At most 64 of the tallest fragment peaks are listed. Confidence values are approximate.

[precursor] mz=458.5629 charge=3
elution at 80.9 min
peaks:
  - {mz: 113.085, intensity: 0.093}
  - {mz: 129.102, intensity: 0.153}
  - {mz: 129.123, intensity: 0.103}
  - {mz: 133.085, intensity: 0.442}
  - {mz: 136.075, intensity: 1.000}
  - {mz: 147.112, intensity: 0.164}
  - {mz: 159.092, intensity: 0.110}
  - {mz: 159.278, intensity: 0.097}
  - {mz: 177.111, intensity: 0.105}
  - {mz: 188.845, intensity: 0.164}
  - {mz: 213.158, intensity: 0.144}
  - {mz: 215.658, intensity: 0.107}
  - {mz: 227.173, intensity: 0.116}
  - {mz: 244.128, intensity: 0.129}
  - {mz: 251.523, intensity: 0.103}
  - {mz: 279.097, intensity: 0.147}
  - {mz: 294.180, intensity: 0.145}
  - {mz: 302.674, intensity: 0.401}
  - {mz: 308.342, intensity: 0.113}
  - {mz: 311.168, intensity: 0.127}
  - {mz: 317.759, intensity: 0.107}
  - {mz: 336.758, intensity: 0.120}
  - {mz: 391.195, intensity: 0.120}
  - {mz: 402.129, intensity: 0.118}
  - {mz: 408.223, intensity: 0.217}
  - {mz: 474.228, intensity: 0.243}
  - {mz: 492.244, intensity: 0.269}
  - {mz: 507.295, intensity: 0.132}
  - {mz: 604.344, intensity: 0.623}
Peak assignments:
147.112 → y1
294.180 → y2
408.223 → y3
507.295 → y4
604.344 → y5
302.674 → y5(2+)
244.128 → b2
391.195 → b3
492.244 → b4
129.102 → y1-18
474.228 → b4-18
279.097 → internal YD
311.168 → internal PVN
136.075 → Imm-Y
Peptide call: KDFTYDPVNFK (prob. 99%)
PTMs: none
Monoisotopic mass: 1372.6663 Da
Precursor error: +0.4 ppm
Bonds covered: 8 of 10

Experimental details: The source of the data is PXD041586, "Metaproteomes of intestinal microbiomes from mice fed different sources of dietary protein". Experimental condition: strain: C57BL/6J; material: feces; treatment: 20% casein protein diet. Proteolysis: trypsin. Peptides were fragmented with HCD and the spectra were recorded on Q Exactive HF.